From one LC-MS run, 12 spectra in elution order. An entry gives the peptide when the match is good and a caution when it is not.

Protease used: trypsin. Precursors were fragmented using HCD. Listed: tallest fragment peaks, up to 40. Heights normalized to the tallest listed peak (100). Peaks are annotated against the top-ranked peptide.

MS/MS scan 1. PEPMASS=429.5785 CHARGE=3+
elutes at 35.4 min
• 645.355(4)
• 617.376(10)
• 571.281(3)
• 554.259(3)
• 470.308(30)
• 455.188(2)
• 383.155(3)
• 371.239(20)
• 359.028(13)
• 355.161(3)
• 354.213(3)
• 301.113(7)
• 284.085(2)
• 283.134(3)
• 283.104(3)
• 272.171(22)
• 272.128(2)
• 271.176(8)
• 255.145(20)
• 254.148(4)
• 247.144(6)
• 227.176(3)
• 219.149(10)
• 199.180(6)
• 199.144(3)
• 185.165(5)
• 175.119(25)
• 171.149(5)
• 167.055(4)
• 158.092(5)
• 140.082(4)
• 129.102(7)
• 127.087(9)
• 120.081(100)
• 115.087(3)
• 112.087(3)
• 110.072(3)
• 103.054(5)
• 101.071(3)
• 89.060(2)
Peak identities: 120.081 [imm(F)] | 470.308 [y4] | 175.119 [y1] | 272.171 [y2] | 255.145 [y2-NH3] | 371.239 [y3] | 617.376 [y5] | 219.149 [VF-CO internal] | 127.087 [b2-H2O++] | 271.176 [b2] | 301.113 [QGD internal] | 247.144 [VF internal] | 171.149 [VV-CO internal] | 158.092 [y1-NH3] | 254.148 [b2-NH3] | 554.259 [b5-NH3] | 101.071 [imm(Q)] | 112.087 [imm(R-NH3)] | 199.144 [VV internal] | 571.281 [b5] | 354.213 [y3-NH3]
Best match: VK(+43.01)QGDVFVVPR
Match probability: 65%
Also possible: (+43.01)-VKQGDVFVVPR (25%)
The fragments leave the site open.

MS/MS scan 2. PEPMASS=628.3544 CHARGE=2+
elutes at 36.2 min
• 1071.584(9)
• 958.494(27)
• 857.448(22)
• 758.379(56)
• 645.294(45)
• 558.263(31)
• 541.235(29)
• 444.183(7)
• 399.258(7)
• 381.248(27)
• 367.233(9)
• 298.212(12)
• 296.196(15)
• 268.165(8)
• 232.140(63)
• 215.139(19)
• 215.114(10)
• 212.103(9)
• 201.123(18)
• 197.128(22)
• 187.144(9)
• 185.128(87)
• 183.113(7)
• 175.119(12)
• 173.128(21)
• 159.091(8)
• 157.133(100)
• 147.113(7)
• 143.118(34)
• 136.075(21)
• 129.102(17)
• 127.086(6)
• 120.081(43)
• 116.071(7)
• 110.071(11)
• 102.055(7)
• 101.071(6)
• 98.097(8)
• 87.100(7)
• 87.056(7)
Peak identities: 157.133 [a2] | 185.128 [b2] | 758.379 [y6] | 645.294 [y5] | 558.263 [y4] | 541.235 [y4-NH3] | 958.494 [y8] | 381.248 [b4-H2O] | 857.448 [y7] | 197.128 [LT-H2O internal] | 173.128 [TV-CO internal] | 215.139 [LT internal] | 201.123 [TV internal] | 175.119 [y1] | 298.212 [b3] | 212.103 [PN internal] | 1071.584 [y9] | 187.144 [LT-CO internal] | 183.113 [TV-H2O internal] | 444.183 [y3-NH3] | 87.056 [imm(N)] | 399.258 [b4]
Best match: AILTVLSPND(+57.02)R
Match probability: 65%

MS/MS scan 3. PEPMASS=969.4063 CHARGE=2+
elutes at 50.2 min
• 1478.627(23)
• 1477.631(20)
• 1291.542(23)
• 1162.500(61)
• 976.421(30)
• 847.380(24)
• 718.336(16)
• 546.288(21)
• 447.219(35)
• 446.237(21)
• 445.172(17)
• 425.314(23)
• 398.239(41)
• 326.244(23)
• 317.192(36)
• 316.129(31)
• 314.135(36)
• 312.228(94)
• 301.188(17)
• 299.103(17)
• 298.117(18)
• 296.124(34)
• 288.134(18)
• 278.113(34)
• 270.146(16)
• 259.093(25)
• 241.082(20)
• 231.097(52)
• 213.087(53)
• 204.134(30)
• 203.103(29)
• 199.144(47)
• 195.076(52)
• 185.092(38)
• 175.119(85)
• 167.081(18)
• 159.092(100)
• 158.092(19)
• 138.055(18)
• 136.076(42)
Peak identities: 159.092 [imm(W)] | 175.119 [y1] | 1162.500 [y9] | 213.087 [b2-H2O] | 231.097 [b2] | 314.135 [b3-H2O] | 317.192 [y3] | 316.129 [EW internal] | 976.421 [y8] | 203.103 [a2] | 259.093 [EE internal] | 847.380 [y7] | 1291.542 [y10] | 1478.627 [y11 isotope] | 446.237 [y4] | 1477.631 [y11] | 241.082 [EE-H2O internal] | 158.092 [y1-NH3] | 288.134 [EW-CO internal] | 298.117 [EW-H2O internal] | 445.172 [EWE internal] | 718.336 [y6]
Best match: ETTEWEWEEE(+14.02)EEAAR
Match probability: 45%
Also possible: ETTEWEWEEEE(+14.02)EAAR (40%)
The fragments leave the site open.

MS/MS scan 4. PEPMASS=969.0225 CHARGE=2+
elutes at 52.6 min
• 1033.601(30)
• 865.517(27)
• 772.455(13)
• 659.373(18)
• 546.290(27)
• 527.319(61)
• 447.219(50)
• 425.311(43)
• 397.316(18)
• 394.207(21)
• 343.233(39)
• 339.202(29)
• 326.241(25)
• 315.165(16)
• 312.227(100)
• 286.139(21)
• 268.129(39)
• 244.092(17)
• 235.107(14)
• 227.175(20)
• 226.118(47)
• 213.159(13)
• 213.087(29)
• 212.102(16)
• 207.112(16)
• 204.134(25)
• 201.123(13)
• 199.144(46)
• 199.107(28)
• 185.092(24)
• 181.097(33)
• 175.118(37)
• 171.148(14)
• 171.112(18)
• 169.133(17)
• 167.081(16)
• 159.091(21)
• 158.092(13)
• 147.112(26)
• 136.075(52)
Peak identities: 527.319 [y5] | 268.129 [b3-H2O] | 343.233 [y3] | 181.097 [b2-H2O] | 1033.601 [y10] | 339.202 [PQI internal] | 199.107 [b2] | 865.517 [y8] | 147.112 [y1] | 394.207 [PAPQ internal] | 286.139 [b3] | 171.112 [a2]
Best match: PTSFASALEPAPQIPSPVK
Match probability: 75%

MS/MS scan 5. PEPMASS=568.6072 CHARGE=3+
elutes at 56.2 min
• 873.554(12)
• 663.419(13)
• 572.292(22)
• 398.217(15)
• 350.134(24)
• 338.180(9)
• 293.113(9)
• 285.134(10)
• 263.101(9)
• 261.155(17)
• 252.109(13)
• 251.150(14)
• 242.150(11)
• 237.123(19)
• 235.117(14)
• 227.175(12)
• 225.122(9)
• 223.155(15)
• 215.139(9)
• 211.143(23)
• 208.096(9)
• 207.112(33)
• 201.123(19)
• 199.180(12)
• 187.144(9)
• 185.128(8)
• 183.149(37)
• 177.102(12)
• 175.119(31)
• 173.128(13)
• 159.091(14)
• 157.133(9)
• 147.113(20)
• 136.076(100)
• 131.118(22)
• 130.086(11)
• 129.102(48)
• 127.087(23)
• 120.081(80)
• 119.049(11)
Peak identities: 136.076 [imm(Y)] | 120.081 [imm(F)] | 129.102 [y1-H2O] | 350.134 [SFD internal] | 147.113 [y1] | 261.155 [y2] | 398.217 [y3] | 242.150 [b2] | 130.086 [y1-NH3] | 225.122 [b2-NH3]
Best match: LQSFDIYEYFHNK
Match probability: 70%

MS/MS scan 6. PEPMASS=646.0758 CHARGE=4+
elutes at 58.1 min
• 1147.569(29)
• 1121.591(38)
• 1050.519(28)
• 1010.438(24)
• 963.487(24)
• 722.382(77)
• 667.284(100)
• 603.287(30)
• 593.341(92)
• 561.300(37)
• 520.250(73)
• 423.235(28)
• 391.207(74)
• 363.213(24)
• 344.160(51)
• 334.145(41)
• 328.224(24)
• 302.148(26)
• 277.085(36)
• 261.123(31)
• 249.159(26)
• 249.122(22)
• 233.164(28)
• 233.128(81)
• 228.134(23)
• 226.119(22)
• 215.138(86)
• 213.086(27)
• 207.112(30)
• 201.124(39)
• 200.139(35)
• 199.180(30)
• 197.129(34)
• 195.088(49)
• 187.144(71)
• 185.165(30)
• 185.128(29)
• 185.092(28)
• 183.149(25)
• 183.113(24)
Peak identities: -
Best match: no reliable match

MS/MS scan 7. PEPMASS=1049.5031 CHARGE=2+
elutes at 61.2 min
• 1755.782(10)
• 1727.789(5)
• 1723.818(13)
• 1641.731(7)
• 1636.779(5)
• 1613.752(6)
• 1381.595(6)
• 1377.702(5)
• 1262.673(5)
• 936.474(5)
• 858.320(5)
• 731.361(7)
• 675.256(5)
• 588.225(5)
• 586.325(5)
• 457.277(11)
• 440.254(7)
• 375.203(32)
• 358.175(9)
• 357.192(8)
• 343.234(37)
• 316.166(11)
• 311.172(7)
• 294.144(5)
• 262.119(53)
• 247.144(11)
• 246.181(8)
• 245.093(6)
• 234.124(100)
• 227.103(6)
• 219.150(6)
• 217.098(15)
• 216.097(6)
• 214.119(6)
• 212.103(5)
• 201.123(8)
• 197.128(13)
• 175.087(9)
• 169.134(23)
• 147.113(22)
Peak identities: 234.124 [a2] | 262.119 [b2] | 343.234 [y3] | 375.203 [b3] | 169.134 [PV-CO internal] | 147.113 [y1] | 197.128 [PV internal] | 1723.818 [y16] | 457.277 [y4] | 1755.782 [b16] | 358.175 [b3-NH3] | 246.181 [y2] | 201.123 [LS internal] | 357.192 [b3-H2O] | 1641.731 [b15] | 440.254 [y4-NH3] | 311.172 [NPV internal] | 1613.752 [a15] | 245.093 [b2-NH3] | 1381.595 [b13-H2O] | 214.119 [NV internal] | 216.097 [SQ internal] | 858.320 [b8] | 1636.779 [y15] | 212.103 [NP internal] | 1727.789 [a16] | 586.325 [y5] | 1377.702 [y12]
Best match: NFLSGSDDNVISQIENPVK, carrying a sodium ion in place of a proton (+21.982 Da) at an undetermined site
Match probability: 90%

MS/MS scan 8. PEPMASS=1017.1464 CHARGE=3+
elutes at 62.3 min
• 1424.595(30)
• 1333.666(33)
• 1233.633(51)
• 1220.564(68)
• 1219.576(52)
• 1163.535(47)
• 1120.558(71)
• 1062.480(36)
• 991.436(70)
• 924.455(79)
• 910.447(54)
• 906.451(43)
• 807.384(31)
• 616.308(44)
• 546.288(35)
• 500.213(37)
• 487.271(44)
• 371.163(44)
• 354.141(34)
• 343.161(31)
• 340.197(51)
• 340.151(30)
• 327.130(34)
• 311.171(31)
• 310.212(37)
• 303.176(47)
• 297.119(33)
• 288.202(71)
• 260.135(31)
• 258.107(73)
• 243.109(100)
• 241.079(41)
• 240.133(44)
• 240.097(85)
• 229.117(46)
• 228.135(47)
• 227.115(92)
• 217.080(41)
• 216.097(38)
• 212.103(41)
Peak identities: 924.455 [b9] | 288.202 [y2] | 1120.558 [b11] | 991.436 [y8] | 1220.564 [y21++] | 1163.535 [y10] | 906.451 [b9-H2O] | 310.212 [PVL internal] | 1062.480 [y9] | 546.288 [y4] | 807.384 [b8-H2O] | 1424.595 [y12]
Best match: FGPHLGDTVPVLIN(+0.98)YC(+57.02)TTASENDEELR as its M+1 isotope
Match probability: 85%
Intensity explained: 32%
Order taken from the database: F1-G6, D7-V9, P10-V11, L12-Y15, C16-T17, S20-D23, L26-R27

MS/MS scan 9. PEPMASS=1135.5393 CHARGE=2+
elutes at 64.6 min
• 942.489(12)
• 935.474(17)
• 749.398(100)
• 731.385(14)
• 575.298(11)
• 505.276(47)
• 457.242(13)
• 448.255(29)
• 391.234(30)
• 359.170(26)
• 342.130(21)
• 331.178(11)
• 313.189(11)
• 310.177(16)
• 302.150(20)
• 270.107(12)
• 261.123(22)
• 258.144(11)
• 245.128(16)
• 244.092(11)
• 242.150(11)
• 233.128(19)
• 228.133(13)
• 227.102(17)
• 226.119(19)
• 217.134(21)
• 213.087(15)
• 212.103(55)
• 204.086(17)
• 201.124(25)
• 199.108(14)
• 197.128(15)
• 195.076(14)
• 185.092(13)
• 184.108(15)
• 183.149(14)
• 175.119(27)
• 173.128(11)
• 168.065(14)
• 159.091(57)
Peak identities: 261.123 [b2] | 233.128 [a2] | 310.177 [y2] | 457.242 [y3]
Best match: YPNPEDVNESAIGDLQAFYK
Match probability: 35%

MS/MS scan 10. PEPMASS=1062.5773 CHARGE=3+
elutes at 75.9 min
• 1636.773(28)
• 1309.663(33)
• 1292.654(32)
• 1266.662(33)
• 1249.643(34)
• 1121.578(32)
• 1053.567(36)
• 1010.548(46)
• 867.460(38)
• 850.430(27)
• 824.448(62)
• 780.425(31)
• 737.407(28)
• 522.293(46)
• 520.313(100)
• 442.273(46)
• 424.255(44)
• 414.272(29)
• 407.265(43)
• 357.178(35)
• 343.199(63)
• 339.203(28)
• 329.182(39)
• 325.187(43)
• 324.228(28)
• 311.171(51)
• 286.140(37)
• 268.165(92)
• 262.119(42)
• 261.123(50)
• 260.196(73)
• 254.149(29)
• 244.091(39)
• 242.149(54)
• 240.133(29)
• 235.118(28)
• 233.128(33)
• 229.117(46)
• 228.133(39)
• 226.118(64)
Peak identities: 268.165 [b3-H2O] | 260.196 [y2] | 226.118 [AGP internal] | 343.199 [b4] | 242.149 [AIG internal] | 522.293 [y4] | 442.273 [b5] | 424.255 [b5-H2O] | 325.187 [b4-H2O] | 407.265 [y3] | 228.133 [LGG internal] | 329.182 [TLGG internal] | 867.460 [y7] | 286.140 [LGD internal] | 1053.567 [y9] | 357.178 [GDLA internal] | 1309.663 [y11] | 1292.654 [y11-NH3] | 780.425 [y6] | 414.272 [a5] | 324.228 [PLI internal] | 339.203 [AGPL internal] | 850.430 [y7-NH3]
Best match: TAIGVLGDLADTLGGAAGPLIQQSVSSK(+43.01)DFLK
Match probability: 40%

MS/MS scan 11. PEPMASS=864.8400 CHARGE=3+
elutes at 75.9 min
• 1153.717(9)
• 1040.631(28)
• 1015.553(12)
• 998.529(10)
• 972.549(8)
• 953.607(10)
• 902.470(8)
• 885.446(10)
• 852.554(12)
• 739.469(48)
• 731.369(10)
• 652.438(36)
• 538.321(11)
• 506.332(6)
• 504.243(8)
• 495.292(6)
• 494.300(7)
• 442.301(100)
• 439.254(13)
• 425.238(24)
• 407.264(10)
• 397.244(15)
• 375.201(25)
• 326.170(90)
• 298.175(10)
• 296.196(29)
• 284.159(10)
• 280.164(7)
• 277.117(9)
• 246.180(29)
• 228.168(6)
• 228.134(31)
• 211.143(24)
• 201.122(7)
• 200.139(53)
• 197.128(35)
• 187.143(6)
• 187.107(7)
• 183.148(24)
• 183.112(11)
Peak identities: -
Best match: unassigned

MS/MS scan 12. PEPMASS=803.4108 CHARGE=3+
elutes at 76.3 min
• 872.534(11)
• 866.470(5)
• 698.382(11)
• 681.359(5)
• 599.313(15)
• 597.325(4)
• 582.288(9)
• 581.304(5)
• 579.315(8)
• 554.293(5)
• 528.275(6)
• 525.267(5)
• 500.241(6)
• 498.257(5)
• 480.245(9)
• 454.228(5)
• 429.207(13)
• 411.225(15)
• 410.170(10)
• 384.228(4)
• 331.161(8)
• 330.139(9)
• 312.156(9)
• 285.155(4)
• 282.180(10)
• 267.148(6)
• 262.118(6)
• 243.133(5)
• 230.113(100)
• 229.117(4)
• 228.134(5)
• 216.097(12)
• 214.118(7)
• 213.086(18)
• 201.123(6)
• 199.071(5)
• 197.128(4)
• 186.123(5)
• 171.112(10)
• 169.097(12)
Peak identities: 230.113 [y2] | 213.086 [y2-NH3] | 411.225 [PALE internal] | 599.313 [b6] | 429.207 [VSQN internal] | 169.097 [PA internal] | 216.097 [SQ internal] | 698.382 [b7] | 282.180 [PAL internal] | 171.112 [b2] | 410.170 [FFD internal] | 330.139 [SQN internal] | 582.288 [b6-NH3] | 331.161 [y3] | 214.118 [NV internal] | 201.123 [DL-CO internal] | 500.241 [b5] | 262.118 [NF internal] | 228.134 [LN internal] | 866.470 [b9] | 498.257 [PALES internal] | 186.123 [NV-CO internal] | 581.304 [b6-H2O] | 243.133 [LE internal] | 681.359 [b7-NH3] | 197.128 [VP internal] | 229.117 [DL internal] | 597.325 [PALESV internal]
Best match: AVSQNVVPALESVFFDLNFTPN
Match probability: 90%
Precursor mass error: +1.9 ppm
Intensity explained: 81%
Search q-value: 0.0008
Specificity: one end was not made by the enzyme
Order taken from the database: A1-V2, S3-N5, P8-A9, L10-F19, P21-N22